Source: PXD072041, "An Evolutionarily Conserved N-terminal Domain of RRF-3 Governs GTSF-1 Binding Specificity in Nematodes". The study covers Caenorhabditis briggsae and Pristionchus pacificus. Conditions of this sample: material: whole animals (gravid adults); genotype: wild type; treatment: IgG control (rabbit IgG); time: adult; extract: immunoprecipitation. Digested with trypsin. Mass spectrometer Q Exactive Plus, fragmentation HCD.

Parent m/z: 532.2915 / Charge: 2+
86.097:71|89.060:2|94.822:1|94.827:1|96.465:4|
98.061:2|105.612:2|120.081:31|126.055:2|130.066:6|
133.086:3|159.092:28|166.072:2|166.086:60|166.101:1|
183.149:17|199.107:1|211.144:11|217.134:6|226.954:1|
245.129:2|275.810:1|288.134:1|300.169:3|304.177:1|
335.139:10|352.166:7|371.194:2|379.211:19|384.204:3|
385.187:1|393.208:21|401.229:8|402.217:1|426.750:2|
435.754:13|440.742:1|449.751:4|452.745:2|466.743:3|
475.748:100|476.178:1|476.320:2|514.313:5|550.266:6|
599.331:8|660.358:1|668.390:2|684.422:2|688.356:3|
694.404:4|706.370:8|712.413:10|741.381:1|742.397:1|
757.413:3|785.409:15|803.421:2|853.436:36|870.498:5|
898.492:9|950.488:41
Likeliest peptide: LPFRPTWF
Posterior probability: 0.99
Elemental formula: C55H74N12O10
Calculated mass: 1062.5651 Da
Precursor error: +3.2 ppm
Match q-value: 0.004
Precursor neutral mass: 1062.568 Da
Termini: one end was not made by the enzyme
Order not fixed by the main ion series: P5-T6
Peaks accounted for:
imm. L/I: 86.097
imm. F: 120.081
imm. W: 159.092
y1: 166.086
a2: 183.149
int PT: 199.107
b2: 211.144
int PF-CO: 217.134
int PF: 245.129
int TW: 288.134
int FR: 304.177
y2: 352.166
int PTW: 385.187
int PFR: 401.229
b7-H2O++: 440.742
b7++: 449.751
y7-H2O++: 466.743
y7++: 475.748
b4: 514.313
y4: 550.266
int PFRPT: 599.331
a6: 684.422
y5-H2O: 688.356
b6-H2O: 694.404
y5: 706.370
b6: 712.413
int PFRPTW: 785.409
y6: 853.436
a7: 870.498
b7: 898.492
y7: 950.488